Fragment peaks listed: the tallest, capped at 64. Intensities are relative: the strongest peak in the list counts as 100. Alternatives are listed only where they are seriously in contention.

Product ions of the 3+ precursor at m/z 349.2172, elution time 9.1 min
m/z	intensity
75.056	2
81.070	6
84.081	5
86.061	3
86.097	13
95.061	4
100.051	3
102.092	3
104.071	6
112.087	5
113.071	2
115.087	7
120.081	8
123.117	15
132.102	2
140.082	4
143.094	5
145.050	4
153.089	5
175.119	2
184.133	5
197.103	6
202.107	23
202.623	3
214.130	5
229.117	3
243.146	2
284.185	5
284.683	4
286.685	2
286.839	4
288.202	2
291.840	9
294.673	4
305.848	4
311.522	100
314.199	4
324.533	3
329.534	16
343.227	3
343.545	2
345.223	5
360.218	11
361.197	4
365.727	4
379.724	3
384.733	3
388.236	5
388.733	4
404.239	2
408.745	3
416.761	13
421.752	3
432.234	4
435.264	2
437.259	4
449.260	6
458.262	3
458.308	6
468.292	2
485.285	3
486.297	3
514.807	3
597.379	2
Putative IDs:
  GRFARGLRL	99%
Monoisotopic mass: 1044.6305 Da; Bond coverage: 6 of 8; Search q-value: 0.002; From protein: Phospholipase D1 (PLD1, Q13393); Residues: 949-957; Residues whose order the peaks leave open: G1-R2, G6-L7
Peak assignments:
  86.097 imm. L/I
  112.087 imm. R-NH3
  120.081 imm. F
  132.102 y1+
  197.103 b2-NH3+
  214.130 b2+
  288.202 y2+
  294.673 b5++
  343.227 y6++
  343.545 parent-NH3+++
  361.197 b3+
  379.724 b7++
  404.239 a4+
  416.761 y7++
  432.234 b4+
  449.260 b8-NH3++
  458.308 y4+
  486.297 y8-NH3++
  597.379 y5-NH3+

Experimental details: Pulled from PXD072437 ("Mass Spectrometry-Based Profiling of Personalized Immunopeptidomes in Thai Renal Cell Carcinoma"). The analysed material came from Homo sapiens. Recorded for this sample: material: kidney tumour tissue; clinical group: renal cell carcinoma; extract: HLA class I immunopeptides (W6/32 immunoprecipitation); fraction: 3. Protease: none. Note that the instrument was Q Exactive HF.